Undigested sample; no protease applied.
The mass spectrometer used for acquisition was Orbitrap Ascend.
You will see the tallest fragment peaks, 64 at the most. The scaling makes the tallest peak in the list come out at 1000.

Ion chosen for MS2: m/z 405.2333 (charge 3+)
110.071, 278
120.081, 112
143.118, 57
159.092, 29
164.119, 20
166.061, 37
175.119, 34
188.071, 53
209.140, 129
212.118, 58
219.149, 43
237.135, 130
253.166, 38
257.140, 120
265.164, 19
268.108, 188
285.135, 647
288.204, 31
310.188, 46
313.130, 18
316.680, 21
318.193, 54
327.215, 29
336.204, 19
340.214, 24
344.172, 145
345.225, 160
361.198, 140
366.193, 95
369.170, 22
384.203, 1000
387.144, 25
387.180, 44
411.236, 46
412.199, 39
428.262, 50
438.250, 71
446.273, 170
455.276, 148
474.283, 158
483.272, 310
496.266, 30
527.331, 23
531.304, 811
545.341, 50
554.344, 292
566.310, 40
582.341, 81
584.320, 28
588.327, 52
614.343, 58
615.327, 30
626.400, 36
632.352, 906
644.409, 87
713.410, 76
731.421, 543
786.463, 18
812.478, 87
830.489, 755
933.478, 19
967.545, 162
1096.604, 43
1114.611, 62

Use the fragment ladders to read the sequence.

Since the precursor at m/z 405.2333 has charge 3+, its neutral mass is 1212.678 Da.

Reading from the C-terminal end, the y series starts at water plus a proton (19.018):
y2 361.198: +342.180 = possibly R + W (order not shown)
y3 474.283: +113.085 = L/I
y4 531.304: +57.021 = G
y5 632.352: +101.048 = T
y6 731.421: +99.069 = V
y7 830.489: +99.068 = V
y8 967.545: +137.056 = H
y9 1114.611: +147.066 = F
The last y ion falls 99.07 short of MH+, which corresponds to V

b ions, from the N-terminus, starting at a proton (1.007):
b? 384.203: +383.196 = an open gap
b? 483.272: +99.069 = V
b? 582.341: +99.069 = V

That gives VFHVVTGL[342.180 Da]; these steps do not settle the rest. Mass does not tell L from I, so L stands for either.

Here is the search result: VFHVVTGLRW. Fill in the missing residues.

RW weighs 342.180, for the gap of 342.180.
Peptide mass: 1212.677 Da (calculated).

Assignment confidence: secure, 99%
Matched peaks:
- 384.20: b3+
- 632.35: y5+
- 531.30: y4+
- 830.49: y7+
- 285.14: int(FH)
- 731.42: y6+
- 483.27: b4+
- 554.34: a5+
- 110.07: immonium H
- 967.55: y8+
- 474.28: y3+
- 455.28: a4+
- 344.17: y2-NH3+
- 361.20: y2+
- 237.14: int(HV)
- 209.14: int(HV-CO)
- 257.14: int(FH-CO)
- 120.08: immonium F
- 366.19: b3-H2O+
- 812.48: y7-H2O+
- 582.34: b5+
- 713.41: y6-H2O+
- 1114.61: y9+
- 614.34: y5-H2O+
- 428.26: int(TGLR)
- 219.15: a2+
- 1096.60: y9-H2O+
- 615.33: y5-NH3+
- 327.22: int(GLR)
- 159.09: immonium W
- 316.68: y5++
- 336.20: int(HVV)